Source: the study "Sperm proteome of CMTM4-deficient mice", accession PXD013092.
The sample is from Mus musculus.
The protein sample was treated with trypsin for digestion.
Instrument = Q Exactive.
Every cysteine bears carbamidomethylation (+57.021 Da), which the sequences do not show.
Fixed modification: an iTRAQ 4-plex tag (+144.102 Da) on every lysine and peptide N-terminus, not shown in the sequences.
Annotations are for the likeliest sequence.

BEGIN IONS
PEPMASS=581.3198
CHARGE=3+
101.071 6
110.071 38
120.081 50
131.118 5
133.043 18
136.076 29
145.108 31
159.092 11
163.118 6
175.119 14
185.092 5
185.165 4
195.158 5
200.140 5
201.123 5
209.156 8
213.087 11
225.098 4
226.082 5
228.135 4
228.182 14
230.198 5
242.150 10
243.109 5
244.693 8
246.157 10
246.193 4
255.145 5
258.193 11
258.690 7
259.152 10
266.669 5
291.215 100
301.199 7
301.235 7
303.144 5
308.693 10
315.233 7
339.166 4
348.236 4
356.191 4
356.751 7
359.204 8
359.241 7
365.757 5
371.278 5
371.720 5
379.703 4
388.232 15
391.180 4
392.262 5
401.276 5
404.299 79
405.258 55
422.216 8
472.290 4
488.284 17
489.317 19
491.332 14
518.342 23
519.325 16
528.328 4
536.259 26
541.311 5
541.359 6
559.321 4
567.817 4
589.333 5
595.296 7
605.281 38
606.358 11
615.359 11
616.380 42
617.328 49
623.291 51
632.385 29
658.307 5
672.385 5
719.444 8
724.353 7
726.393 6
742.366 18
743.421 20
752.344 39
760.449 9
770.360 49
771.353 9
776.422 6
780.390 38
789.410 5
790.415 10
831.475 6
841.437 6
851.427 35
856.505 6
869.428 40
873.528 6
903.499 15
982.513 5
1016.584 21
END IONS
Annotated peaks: 101.071 [imm. Q]; 120.081 [imm. F]; 136.076 [imm. Y]; 145.108 [tag ion]; 200.140 [int(NL-CO)]; 228.135 [int(NL)]; 242.150 [int(LQ)]; 243.109 [int(QN)]; 259.152 [b1]; 291.215 [y1]; 356.191 [int(LQN)]; 388.232 [y2-NH3]; 405.258 [y2]; 422.216 [b2]; 488.284 [int(FVLQ)]; 518.342 [y3]; 536.259 [b3]; 595.296 [a4]; 605.281 [b4-H2O]; 615.359 [y4-NH3]; 623.291 [b4]; 632.385 [y4]; 742.366 [a5]; 743.421 [y5-NH3]; 752.344 [b5-H2O]; 760.449 [y5]; 770.360 [b5]; 841.437 [a6]; 856.505 [y6-NH3]; 869.428 [b6]; 873.528 [y6]; 982.513 [b7]
Candidates, best first:
- NYNSFVLQNLNK (99%)
Modified residues: only the fixed ones | Theoretical neutral mass: 1740.9403 Da | Intensity explained: 50% | Bond coverage: 11 of 11 | Source protein: Calicin (Ccin, Q8CDE2) | Order taken from the database: none